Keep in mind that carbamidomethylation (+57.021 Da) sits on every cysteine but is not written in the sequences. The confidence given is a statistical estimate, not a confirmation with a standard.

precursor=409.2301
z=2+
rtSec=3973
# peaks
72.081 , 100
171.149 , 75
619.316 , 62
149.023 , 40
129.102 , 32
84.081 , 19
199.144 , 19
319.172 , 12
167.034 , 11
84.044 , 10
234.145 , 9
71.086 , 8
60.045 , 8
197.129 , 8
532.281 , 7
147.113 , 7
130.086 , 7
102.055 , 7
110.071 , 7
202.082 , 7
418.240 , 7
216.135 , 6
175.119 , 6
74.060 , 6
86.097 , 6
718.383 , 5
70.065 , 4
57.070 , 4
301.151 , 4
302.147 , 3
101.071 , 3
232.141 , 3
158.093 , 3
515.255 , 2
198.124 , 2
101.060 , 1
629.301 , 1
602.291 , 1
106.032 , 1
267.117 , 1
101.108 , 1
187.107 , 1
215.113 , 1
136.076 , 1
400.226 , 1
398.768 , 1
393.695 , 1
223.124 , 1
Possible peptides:
* VVSNVSGR 99%
Modified residues: none
Molecular formula: C33H60N12O12
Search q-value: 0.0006
Protein's organism: Helicobacter pylori
Neutral mass: 816.446 Da
Residues whose order the peaks leave open: none
Peak labels:
Imm-S: 60.045
Imm-V: 72.081
y1-NH3: 158.093
a2: 171.149
y1: 175.119
VS internal: 187.107
b2: 199.144
SN internal: 202.082
y2-NH3: 215.113
y2: 232.141
y6-H2O^2: 301.151
y3-NH3: 302.147
y3: 319.172
y4: 418.240
y5-NH3: 515.255
y5: 532.281
y6-NH3: 602.291
y6: 619.316
y7: 718.383

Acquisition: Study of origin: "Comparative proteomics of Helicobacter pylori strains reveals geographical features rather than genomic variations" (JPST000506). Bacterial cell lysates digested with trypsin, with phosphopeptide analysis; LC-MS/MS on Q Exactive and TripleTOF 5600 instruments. Recorded for this sample: organism: Helicobacter pylori. Proteolytic enzyme: trypsin.